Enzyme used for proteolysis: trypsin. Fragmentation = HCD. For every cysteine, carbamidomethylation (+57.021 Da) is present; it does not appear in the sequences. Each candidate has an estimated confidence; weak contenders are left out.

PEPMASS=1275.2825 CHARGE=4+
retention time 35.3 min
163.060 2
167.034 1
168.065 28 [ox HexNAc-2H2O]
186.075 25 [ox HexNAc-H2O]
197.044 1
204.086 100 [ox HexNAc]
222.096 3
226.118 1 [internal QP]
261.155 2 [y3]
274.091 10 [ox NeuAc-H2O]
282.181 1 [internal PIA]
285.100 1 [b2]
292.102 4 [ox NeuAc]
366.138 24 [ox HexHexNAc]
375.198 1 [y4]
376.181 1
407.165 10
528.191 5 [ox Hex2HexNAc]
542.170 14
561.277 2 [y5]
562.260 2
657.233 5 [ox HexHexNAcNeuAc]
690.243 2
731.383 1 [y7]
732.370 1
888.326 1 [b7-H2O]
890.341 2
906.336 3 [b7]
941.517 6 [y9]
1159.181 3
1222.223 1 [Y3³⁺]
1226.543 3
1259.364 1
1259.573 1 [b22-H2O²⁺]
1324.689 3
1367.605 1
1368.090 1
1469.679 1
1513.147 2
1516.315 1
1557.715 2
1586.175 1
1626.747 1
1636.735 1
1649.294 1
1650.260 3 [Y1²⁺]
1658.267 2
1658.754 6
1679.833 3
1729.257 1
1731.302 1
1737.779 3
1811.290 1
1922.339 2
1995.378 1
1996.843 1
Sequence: M[+15.9949]HYDQSQPPYYN[+2001.6931]VTAMNVPIAVWNGGK
Probability correct: 90%
Modified residues: oxidation on M1 and an N-glycan of composition HexNAc3Hex5NeuAc2 on N12 | Chemical formula: C215H325N41O97S2 | Theoretical neutral mass: 5097.1200 Da | Precursor error: -3.8 ppm | Explained intensity: 73% | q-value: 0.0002